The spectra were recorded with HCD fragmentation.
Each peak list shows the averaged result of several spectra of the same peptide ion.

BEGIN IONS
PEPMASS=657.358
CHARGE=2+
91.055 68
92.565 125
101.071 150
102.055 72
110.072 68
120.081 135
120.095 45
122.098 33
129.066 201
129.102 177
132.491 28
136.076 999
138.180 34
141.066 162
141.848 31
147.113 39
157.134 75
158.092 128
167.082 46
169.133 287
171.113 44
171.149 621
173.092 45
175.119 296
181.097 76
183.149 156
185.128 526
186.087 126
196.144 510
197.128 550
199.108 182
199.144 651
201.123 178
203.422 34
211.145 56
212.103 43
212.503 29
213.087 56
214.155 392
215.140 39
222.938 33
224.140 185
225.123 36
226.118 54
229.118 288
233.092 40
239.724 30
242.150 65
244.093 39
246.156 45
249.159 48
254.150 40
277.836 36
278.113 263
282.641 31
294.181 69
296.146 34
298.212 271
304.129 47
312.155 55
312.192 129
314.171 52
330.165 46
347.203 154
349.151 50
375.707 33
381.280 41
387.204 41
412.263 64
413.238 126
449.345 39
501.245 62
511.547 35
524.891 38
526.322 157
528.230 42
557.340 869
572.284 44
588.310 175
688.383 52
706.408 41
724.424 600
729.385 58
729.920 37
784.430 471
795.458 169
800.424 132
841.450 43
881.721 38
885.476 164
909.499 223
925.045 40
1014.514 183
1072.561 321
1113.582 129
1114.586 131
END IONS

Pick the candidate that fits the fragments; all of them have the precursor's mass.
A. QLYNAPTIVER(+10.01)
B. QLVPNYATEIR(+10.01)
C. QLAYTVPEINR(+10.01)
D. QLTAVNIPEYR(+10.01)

Option A: QLYNAPTIVER(+10.01).

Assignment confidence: confident, 99%
Peak labels:
- 136.076: Y immonium
- 724.424: y6+
- 185.128: y1+
- 214.155: a2+
- 1072.561: y9+
- 909.499: y8+
- 224.140: b2-H2O+
- 795.458: y7+
- 526.322: y4+
- 101.071: a1+
- 312.192: internal-PTI
- 413.238: y3+
- 102.055: E immonium
- 294.181: internal-PTI-H2O
- 242.150: b2+
- 501.245: b4-H2O+
- 314.171: y2+
- 349.151: internal-YNA
- 572.284: b5-H2O+
- 387.204: b3-H2O+
- 706.408: y6-H2O+
- 225.123: b2-NH3+